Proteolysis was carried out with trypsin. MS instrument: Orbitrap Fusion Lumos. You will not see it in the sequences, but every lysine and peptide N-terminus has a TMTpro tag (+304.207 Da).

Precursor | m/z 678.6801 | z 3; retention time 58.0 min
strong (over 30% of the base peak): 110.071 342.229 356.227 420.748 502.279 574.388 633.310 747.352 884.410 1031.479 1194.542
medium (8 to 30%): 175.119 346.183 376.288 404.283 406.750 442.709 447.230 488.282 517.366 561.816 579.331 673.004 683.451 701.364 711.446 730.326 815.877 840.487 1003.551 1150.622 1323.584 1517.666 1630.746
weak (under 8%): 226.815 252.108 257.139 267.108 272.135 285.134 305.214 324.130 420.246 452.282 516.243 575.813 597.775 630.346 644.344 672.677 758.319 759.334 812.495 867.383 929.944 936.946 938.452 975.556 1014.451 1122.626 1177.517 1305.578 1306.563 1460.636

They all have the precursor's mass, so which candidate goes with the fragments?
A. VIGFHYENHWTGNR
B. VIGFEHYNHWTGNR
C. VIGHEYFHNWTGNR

C

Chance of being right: 99%
Peaks accounted for:
  110.07 imm. H
  175.12 y1
  252.11 internal-HN
  257.14 internal-FH-CO
  267.11 internal-HE
  272.14 y2-NH3
  285.13 internal-FH
  305.21 intact tag
  324.13 internal-GHE
  346.18 y3
  356.23 b4^2+
  376.29 a1
  404.28 b1
  420.75 b5^2+
  442.71 y7^2+
  447.23 y4
  502.28 b6^2+
  516.24 y8^2+
  517.37 b2
  574.39 b3
  575.81 b7^2+
  597.78 y9^2+
  633.31 y5
  644.34 b8^2+
  672.68 precursor-H2O^3+
  673.00 precursor-NH3^3+
  683.45 a4
  701.36 b9^2+
  711.45 b4
  730.33 y6-NH3
  747.35 y6
  759.33 y12^2+
  812.50 a5
  815.88 y13^2+
  840.49 b5
  867.38 y7-NH3
  884.41 y7
  975.56 a6
  1003.55 b6
  1014.45 y8-NH3
  1031.48 y8
  1122.63 a7
  1150.62 b7
  1177.52 y9-NH3
  1194.54 y9
  1305.58 y10-H2O
  1306.56 y10-NH3
  1323.58 y10
  1460.64 y11
  1517.67 y12
  1630.75 y13